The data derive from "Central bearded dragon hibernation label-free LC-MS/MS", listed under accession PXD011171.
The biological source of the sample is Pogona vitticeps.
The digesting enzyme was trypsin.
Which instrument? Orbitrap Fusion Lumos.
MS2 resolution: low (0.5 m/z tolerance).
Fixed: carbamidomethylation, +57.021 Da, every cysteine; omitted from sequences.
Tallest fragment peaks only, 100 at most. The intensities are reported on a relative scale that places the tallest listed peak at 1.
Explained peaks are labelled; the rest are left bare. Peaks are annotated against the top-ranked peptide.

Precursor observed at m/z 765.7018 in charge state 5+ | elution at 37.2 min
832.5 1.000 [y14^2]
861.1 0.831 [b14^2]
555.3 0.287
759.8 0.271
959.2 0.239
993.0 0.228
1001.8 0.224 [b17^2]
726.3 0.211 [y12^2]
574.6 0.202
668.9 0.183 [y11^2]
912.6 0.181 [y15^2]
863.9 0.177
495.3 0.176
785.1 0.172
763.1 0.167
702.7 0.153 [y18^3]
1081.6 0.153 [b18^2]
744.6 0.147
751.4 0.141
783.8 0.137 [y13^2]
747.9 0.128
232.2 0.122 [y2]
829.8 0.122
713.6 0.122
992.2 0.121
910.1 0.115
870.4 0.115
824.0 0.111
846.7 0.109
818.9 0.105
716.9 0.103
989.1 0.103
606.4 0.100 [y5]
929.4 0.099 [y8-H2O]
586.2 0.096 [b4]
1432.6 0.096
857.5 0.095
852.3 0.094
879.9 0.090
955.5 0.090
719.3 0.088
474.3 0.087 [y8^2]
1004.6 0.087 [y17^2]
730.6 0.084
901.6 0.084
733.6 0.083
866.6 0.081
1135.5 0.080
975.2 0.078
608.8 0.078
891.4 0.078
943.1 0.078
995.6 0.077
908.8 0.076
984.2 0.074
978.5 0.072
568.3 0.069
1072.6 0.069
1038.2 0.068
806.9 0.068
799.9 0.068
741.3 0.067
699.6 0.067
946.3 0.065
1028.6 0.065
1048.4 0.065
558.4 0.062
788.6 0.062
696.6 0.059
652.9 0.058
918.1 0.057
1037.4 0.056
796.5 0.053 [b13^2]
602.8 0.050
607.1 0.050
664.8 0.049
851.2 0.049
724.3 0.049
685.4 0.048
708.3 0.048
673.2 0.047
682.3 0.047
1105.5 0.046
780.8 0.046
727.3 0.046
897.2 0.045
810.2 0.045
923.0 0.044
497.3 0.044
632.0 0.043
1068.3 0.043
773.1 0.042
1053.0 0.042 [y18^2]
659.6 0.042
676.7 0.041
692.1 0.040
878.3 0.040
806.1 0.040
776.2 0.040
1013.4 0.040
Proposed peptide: CQCHPGYSGVRCEEPPSCPDDCNDQGRCVDGR - near certain, 99%
Modifications: only the fixed ones | Monoisotopic mass: 3823.4709 Da | Bond coverage: 12 of 31 | Protein match: Tenascin-X isoform X1 (TNXB, A0ABM5FGU7) | Residues: 210-241 | Species: Pogona vitticeps | Measured neutral mass: 3823.473 Da | Order not fixed by the main ion series: C1-H4, P5-E13, P16-S17, C22-D24, Q25-R27, C28-D30, G31-R32